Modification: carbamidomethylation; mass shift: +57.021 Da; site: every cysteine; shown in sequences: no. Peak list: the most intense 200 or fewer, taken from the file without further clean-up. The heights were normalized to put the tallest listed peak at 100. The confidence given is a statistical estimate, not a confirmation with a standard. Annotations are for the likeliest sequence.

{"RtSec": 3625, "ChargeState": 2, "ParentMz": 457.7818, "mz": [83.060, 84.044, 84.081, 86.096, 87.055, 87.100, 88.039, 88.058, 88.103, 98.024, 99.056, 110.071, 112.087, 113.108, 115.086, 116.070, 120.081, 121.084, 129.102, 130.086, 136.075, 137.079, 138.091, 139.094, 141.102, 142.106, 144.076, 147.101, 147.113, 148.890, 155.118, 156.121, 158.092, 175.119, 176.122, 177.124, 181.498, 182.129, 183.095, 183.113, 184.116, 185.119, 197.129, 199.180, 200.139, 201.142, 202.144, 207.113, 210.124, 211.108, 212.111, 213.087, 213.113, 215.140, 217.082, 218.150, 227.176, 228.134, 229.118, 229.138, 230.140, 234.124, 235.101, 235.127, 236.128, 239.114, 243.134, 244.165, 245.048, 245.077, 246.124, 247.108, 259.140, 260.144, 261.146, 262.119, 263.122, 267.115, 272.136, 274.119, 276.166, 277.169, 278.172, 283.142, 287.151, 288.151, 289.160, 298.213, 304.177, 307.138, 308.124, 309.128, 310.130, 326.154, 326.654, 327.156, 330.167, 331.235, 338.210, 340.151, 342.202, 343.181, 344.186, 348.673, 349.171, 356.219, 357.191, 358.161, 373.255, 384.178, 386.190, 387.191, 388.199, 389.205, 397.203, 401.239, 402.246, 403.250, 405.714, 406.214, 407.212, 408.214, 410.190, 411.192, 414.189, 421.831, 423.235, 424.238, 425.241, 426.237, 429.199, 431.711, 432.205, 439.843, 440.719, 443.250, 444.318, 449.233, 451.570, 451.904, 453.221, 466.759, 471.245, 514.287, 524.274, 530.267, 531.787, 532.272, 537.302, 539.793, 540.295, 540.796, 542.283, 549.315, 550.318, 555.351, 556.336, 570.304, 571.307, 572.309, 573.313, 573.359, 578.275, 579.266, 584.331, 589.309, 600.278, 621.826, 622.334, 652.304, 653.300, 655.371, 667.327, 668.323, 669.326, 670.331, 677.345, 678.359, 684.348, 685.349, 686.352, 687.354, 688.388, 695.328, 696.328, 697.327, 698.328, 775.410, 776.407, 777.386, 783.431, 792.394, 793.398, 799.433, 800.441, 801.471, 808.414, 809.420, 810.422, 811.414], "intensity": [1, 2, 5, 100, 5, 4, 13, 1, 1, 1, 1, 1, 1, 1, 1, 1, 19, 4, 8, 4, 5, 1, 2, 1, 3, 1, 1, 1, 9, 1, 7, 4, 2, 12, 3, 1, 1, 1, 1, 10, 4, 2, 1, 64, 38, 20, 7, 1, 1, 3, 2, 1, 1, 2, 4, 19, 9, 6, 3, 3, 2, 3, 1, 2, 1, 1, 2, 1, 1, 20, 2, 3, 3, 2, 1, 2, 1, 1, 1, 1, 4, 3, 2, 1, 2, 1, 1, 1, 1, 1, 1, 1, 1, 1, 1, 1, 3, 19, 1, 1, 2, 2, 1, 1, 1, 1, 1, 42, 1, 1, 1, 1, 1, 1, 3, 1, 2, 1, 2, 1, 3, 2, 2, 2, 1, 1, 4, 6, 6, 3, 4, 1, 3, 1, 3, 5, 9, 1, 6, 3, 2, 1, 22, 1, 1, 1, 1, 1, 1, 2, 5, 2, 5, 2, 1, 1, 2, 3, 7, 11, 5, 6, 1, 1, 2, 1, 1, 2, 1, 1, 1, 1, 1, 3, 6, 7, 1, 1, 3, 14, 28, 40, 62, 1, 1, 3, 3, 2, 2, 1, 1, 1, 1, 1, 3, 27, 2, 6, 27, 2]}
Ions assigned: y1 +K 147.113 | y2 +A 218.150 | y3 +I 331.235 | y4 +I 444.318 | y5 +E 573.359 | y6 +D 688.388 | y7 +L 801.471 | y7^2 401.239 | b2 +LL 227.176 | b3 +D 342.202 | b4 +E 471.245 | b5 +I 584.331 | y1-H2O 129.102 | y1-NH3 130.086 | y2-H2O 200.139 | y5-H2O 555.351 | y5-NH3 556.336 | a2 199.180 | a4 443.250 | internal EI-CO 215.140 | internal DE-CO 217.082 | internal LD 229.118 | internal EI 243.134 | internal DE 245.077 | internal IIA 298.213 | internal EII-H2O 338.210 | internal LDE-H2O 340.151 | internal EII 356.219 | internal LDE 358.161 | Imm-E-H2O 84.044 | Imm-K-NH3 84.081 | Imm-L/I 86.096 | Imm-D 88.039 | Imm-L/I iso1 87.100 | Imm-L/I iso2 88.103
Match: LLDEIIAK
Estimated confidence: 99%
Mass error: +0.7 ppm; Stretches of unproven order: none

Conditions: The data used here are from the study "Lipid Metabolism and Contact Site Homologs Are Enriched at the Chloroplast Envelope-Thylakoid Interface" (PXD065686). Species of origin: Lathyrus oleraceus. Experimental condition: material: chloroplast membrane fraction; extract: sucrose gradient membrane fraction, in-gel tryptic digest. Enzymatic digestion was performed using trypsin. Data acquired on Orbitrap Eclipse.